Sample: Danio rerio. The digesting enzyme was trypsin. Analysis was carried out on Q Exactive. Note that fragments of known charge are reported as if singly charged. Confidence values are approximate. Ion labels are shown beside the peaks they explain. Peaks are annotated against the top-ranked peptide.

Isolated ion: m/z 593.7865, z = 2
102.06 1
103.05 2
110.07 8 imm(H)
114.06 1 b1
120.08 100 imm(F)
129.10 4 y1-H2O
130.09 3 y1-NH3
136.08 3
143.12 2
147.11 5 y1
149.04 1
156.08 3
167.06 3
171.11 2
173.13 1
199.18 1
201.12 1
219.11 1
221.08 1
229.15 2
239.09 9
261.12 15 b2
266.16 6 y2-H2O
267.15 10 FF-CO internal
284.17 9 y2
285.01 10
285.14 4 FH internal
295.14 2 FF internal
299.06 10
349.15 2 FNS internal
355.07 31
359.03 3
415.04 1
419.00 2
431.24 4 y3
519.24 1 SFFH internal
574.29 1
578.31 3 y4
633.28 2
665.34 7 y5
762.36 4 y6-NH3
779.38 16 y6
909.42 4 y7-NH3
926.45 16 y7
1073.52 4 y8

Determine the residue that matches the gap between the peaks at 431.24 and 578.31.
Taking the difference yields 147.07, in agreement with phenylalanine (F), residue mass 147.07.

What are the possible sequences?
  (+42.01)-AFFNSFFHK 99%

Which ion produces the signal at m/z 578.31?
Peak m/z 578.31 -> y4: the last 4 residues (FFHK), charge 1+.